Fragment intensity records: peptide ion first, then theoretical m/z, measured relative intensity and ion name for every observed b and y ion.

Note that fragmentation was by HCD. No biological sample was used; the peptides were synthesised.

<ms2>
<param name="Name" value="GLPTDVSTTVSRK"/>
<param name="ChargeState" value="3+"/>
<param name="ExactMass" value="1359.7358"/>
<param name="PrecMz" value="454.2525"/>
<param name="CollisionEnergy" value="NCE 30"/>
<mz>147.113 171.113 245.161 295.685 303.214 346.208 389.725 390.246 439.259 489.314 496.772 547.296 590.362 595.822 691.410 778.442 877.510 992.537 1093.585</mz>
<ab>128 416 63 122 57 48 76 371 131 391 220 446 361 999 230 516 148 227 144</ab>
<ion>"y1" "b2" "y4++" "y5++" "y2" "y6++" "y7++" "y3" "y8++" "y4" "y9++" "y10++" "y5" "y11++" "y6" "y7" "y8" "y9" "y10"</ion>
</ms2>

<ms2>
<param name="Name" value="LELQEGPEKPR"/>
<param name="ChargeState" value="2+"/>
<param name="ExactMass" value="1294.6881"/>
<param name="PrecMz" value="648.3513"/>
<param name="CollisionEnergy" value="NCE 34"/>
<mz>175.119 243.134 272.172 313.685 342.195 356.218 400.267 406.717 470.746 484.277 527.288 529.309 591.809 613.319 626.362 670.341 683.383 812.426 940.485 1053.569 1182.611</mz>
<ab>57 880 354 14 39 134 210 39 121 58 459 20 136 40 282 8 999 833 458 365 45</ab>
<ion>"y1" "b2" "y2" "y5++" "y6++" "b3" "y3" "y7++" "y8++" "b4" "y9++" "y4" "y10++" "b5" "y5" "b6" "y6" "y7" "y8" "y9" "y10"</ion>
</ms2>

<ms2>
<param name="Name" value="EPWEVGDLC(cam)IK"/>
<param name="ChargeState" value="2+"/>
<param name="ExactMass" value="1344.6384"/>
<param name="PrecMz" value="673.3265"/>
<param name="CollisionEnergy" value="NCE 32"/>
<mz>147.113 227.103 260.197 413.182 420.228 533.312 542.225 560.279 608.805 641.293 648.339 705.360 804.428 813.341 926.425 933.471 1119.550</mz>
<ab>96 52 106 53 175 288 33 19 69 11 78 999 636 12 9 322 199</ab>
<ion>"y1" "b2" "y2" "b3" "y3" "y4" "b4" "y9++" "y10++" "b5" "y5" "y6" "y7" "b7" "b8" "y8" "y9"</ion>
</ms2>

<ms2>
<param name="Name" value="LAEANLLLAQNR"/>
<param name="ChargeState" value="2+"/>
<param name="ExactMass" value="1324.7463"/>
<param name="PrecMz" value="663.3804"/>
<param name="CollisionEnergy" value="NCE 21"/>
<mz>175.119 185.128 289.162 314.171 385.208 417.220 488.258 499.251 506.799 571.320 601.342 606.838 612.335 714.426 725.419 827.510 838.503 909.540 941.553 1012.590 1037.599 1141.632 1151.642 1212.670</mz>
<ab>52 225 182 199 185 382 962 159 21 234 959 88 401 999 297 261 247 126 337 205 61 134 18 21</ab>
<ion>"y1" "b2" "y2" "b3" "b4" "y3" "y4" "b5" "y9++" "y10++" "y5" "y11++" "b6" "y6" "b7" "y7" "b8" "b9" "y8" "y9" "b10" "y10" "b11" "y11"</ion>
</ms2>

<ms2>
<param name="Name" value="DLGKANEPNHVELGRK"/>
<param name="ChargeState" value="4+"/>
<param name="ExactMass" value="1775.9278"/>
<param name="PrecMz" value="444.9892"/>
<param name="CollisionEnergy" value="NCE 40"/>
<mz>147.113 229.118 237.163 300.161 303.214 350.533 360.235 414.235 419.748 473.319 476.770 485.272 516.946 525.296 589.817 599.315 602.362 646.839 652.815 682.357 701.430 746.405 838.489 952.532 1049.585</mz>
<ab>144 156 34 14 30 28 235 26 356 427 135 32 42 489 41 42 999 82 30 225 565 16 197 68 159</ab>
<ion>"y1" "b2" "y4++" "b6++" "y2" "y9+++" "y3" "b4" "y7++" "y4" "y8++" "b5" "y14+++" "y9++" "y10++" "b6" "y5" "y11++" "b12++" "y12++" "y6" "y13++" "y7" "y8" "y9"</ion>
</ms2>

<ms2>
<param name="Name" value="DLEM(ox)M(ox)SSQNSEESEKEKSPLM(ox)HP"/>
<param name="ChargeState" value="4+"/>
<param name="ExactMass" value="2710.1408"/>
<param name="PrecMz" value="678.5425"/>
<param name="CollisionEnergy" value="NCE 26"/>
<mz>116.071 229.118 305.655 349.171 358.161 433.552 505.196 548.591 586.605 610.302 629.291 658.302 687.313 697.334 714.345 736.325 739.264 778.867 785.336 822.383 828.351 879.404 943.433 986.949</mz>
<ab>259 609 127 82 268 53 186 122 180 130 69 269 375 102 325 443 113 376 860 999 576 544 112 93</ab>
<ion>"y1" "b2" "y5++" "y6++" "b3" "y11+++" "b4" "y14+++" "y15+++" "y5" "y16+++" "y17+++" "y18+++" "y6" "y12++" "y19+++" "b6" "y13++" "y20+++" "y14++" "y21+++" "y15++" "y16++" "y17++"</ion>
</ms2>

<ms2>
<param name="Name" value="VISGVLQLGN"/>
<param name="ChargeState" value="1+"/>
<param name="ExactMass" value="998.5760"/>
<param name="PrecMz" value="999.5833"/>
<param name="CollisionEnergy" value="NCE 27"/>
<mz>133.061 190.082 213.160 300.192 303.166 357.213 431.225 456.282 544.309 569.366 643.377 697.424 700.399 787.431 810.508 867.530</mz>
<ab>14 28 100 34 148 565 307 999 257 547 12 964 36 89 563 95</ab>
<ion>"y1" "y2" "b2" "b3" "y3" "b4" "y4" "b5" "y5" "b6" "y6" "b7" "y7" "y8" "b8" "b9"</ion>
</ms2>

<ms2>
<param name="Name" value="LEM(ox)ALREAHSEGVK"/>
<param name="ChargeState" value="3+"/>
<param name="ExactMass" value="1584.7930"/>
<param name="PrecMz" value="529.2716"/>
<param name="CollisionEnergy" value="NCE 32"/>
<mz>147.113 243.134 246.181 303.203 328.672 364.190 365.699 390.169 430.221 432.245 506.762 519.277 534.269 563.304 577.785 598.823 642.306 656.336 670.817 672.340 720.351 730.392 736.862 859.434 930.471</mz>
<ab>223 289 40 125 55 55 10 36 11 37 64 184 45 102 33 340 68 99 219 999 61 13 846 29 69</ab>
<ion>"y1" "b2" "y2" "y3" "y6++" "y7++" "b6++" "b3" "b7++" "y4" "y9++" "y5" "b9++" "y10++" "b10++" "y11++" "b11++" "y6" "b12++" "y12++" "b13++" "b6" "y13++" "b7" "b8"</ion>
</ms2>

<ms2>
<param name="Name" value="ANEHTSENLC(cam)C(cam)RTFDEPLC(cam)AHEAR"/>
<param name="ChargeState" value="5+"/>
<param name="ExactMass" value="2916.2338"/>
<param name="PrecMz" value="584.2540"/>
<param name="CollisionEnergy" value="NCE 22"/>
<mz>186.087 246.156 318.492 320.638 372.166 385.159 428.708 442.181 452.189 477.235 498.723 512.258 534.588 541.756 574.244 578.738 583.295 587.931 599.269 640.269 641.275 678.970 716.984 743.325 769.311 883.354 982.897 996.438</mz>
<ab>46 12 76 12 32 64 21 152 18 301 116 30 23 60 49 15 31 363 92 23 999 199 192 32 71 176 19 27</ab>
<ion>"b2" "y2" "y8+++" "b6++" "y6++" "b7++" "y7++" "b8++" "b4" "y8++" "b9++" "y4" "y13+++" "y9++" "b14+++" "b10++" "y5" "y14+++" "y10++" "b6" "y15+++" "y16+++" "y17+++" "y6" "b7" "b8" "b16++" "b9"</ion>
</ms2>

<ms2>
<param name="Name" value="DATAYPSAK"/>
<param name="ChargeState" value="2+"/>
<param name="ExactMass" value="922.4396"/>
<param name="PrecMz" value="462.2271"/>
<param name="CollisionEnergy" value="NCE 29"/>
<mz>147.113 187.071 201.621 218.150 283.153 288.119 305.182 318.671 359.156 369.195 402.235 522.219 565.298 636.335 737.383</mz>
<ab>77 380 3 94 42 160 80 6 48 94 999 5 786 535 495</ab>
<ion>"y1" "b2" "y4++" "y2" "y5++" "b3" "y3" "y6++" "b4" "y7++" "y4" "b5" "y5" "y6" "y7"</ion>
</ms2>

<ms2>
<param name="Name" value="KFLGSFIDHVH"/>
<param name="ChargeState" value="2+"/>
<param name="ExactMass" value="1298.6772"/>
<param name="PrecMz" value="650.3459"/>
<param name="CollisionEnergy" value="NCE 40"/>
<mz>156.077 255.145 276.171 389.255 392.204 446.276 456.222 507.231 523.277 533.308 620.315 680.377 767.383 793.461 854.416 908.488 911.437 1024.521 1045.547 1144.615 1171.589</mz>
<ab>999 154 66 56 120 14 8 69 10 15 33 26 14 16 14 71 57 39 34 9 16</ab>
<ion>"y1" "y2" "b2" "b3" "y3" "b4" "y8++" "y4" "b9++" "b5" "y5" "b6" "y6" "b7" "y7" "b8" "y8" "y9" "b9" "b10" "y10"</ion>
</ms2>

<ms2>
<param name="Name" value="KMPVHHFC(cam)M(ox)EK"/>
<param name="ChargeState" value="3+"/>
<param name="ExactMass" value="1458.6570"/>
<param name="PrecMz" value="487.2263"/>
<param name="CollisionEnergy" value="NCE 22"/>
<mz>147.113 260.143 365.694 434.178 439.229 502.707 583.221 593.323 600.768 657.283 666.288 730.290 867.349</mz>
<ab>19 58 32 142 19 44 23 63 999 28 425 54 27</ab>
<ion>"y1" "b2" "b6++" "y6++" "b7++" "y7++" "y4" "b5" "y9++" "b10++" "y10++" "y5" "y6"</ion>
</ms2>